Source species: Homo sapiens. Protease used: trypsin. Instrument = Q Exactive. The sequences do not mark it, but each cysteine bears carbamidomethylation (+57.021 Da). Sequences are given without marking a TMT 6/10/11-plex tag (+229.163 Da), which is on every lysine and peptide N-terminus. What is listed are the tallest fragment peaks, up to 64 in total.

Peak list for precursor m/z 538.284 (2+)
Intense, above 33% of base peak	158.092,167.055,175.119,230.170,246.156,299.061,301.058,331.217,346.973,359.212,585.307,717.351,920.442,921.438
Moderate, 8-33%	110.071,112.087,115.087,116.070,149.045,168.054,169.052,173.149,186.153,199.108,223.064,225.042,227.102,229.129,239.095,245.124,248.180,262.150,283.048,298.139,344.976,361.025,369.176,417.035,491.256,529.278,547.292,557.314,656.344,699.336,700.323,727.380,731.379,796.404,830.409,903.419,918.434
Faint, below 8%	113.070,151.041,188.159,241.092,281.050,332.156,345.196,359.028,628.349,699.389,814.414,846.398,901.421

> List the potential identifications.
EPEAASSR (99%)

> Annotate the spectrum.
112.087 = immonium R-NH3, 158.092 = y1-NH3, 175.119 = y1, 230.170 = intact tag, 245.124 = y2-NH3, 262.150 = y2, 298.139 = internal PEA, 331.217 = a1, 332.156 = y3-NH3, 359.212 = b1, 369.176 = internal PEAA, 491.256 = y5, 529.278 = precursor-H2O²⁺, 557.314 = a3, 585.307 = b3, 628.349 = a4, 656.344 = b4, 699.336 = y7-H2O, 699.389 = a5, 700.323 = y7-NH3, 717.351 = y7, 727.380 = b5, 796.404 = b6-H2O, 814.414 = b6

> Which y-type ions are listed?
y1, y2, y5 and y7.

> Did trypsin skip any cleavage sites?
No site was missed.

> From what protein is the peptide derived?
Ubiquitin carboxyl-terminal hydrolase 39 (USP39, Q53GS9), residues 37 to 44.